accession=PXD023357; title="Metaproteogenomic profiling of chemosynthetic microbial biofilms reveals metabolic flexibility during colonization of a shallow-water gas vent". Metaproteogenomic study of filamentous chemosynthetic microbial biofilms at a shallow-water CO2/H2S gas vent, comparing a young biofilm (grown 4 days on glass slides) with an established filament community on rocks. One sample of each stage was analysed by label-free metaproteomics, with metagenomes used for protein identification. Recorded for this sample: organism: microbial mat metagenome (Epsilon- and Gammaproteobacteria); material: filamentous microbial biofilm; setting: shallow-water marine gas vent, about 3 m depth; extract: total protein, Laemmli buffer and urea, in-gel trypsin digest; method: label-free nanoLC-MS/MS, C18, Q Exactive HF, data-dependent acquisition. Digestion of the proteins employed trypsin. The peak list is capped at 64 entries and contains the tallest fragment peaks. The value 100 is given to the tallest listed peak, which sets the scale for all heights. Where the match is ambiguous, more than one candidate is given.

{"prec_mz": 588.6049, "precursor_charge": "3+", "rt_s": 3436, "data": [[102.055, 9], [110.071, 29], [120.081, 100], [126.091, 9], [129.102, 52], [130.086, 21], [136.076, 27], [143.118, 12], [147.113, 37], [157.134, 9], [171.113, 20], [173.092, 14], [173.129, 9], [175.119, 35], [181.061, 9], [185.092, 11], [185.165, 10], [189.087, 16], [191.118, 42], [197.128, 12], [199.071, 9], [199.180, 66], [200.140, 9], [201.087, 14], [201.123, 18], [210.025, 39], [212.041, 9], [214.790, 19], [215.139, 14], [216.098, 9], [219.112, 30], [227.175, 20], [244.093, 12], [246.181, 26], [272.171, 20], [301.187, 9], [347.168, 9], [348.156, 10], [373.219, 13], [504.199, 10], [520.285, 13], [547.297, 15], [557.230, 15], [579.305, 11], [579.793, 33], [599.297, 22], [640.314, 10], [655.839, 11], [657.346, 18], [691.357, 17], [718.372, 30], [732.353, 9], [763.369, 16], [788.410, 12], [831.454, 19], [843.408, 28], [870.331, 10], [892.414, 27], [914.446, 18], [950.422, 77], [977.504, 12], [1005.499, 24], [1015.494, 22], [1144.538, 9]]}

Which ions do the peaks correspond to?
175.119 [y1 +R], 272.171 [y2 +P], 373.219 [y3 +T], 520.285 [y4 +F], 657.346 [y5 +H], 843.408 [y7 +GE], 914.446 [y8 +A], 1015.494 [y9 +T], 1144.538 [y10 +E], 219.112 [b2 +FA], 348.156 [b3 +E], 640.314 [y5-NH3], 191.118 [a2], 102.055 [immonium E], 110.071 [immonium H], 120.081 [immonium F]

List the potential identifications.
* FAEASNETAGEHFTPR - high

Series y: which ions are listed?
y1, y2, y3, y4, y5, y7, y8, y9 and y10.

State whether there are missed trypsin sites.
There are none.